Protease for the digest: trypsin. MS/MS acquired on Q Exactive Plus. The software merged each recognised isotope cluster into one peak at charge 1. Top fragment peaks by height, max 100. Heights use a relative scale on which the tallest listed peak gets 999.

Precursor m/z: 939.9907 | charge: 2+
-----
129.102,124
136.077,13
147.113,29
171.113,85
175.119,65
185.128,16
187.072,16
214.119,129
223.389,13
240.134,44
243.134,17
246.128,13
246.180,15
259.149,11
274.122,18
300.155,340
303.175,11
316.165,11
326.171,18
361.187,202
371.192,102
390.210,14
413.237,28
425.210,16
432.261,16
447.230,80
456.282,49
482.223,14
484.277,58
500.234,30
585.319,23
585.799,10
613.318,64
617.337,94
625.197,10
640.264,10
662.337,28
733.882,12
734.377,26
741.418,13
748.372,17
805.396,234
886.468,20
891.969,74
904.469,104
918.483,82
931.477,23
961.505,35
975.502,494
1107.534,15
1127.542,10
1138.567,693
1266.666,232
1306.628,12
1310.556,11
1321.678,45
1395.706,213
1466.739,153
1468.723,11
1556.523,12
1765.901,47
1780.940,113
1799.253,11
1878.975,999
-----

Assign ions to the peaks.
175.12  y1+
303.18  y2+
390.21  y3+
447.23  y4+
617.34  y6+
748.37  y7+
805.40  y8+
918.48  y9+
975.50  y10+
1138.57  y11+
1266.67  y12+
1395.71  y13+
1466.74  y14+
733.88  y14++
1765.90  y17+
171.11  b2+
300.16  b3+
413.24  b4+
484.28  b5+
613.32  b6+
741.42  b7+
904.47  b8+
961.51  b9+
886.47  b8-H2O+
456.28  a5+
931.48  p-NH3++
1878.98  p+
185.13  LA internal
187.07  GE internal
243.13  EL internal
371.19  GELA internal
136.08  immonium Y

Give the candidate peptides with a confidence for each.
{"LGELAEKYGLGMGLGSQR": "99%"}

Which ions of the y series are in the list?
y1, y2, y3, y4, y6, y7, y8, y9, y10, y11, y12, y13, y14 and y17.

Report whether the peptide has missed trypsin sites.
Total missed: 1 (after K7).

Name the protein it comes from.
Isopentenyl-diphosphate delta-isomerase (fni, A0A060HHI3), residues 90 to 107.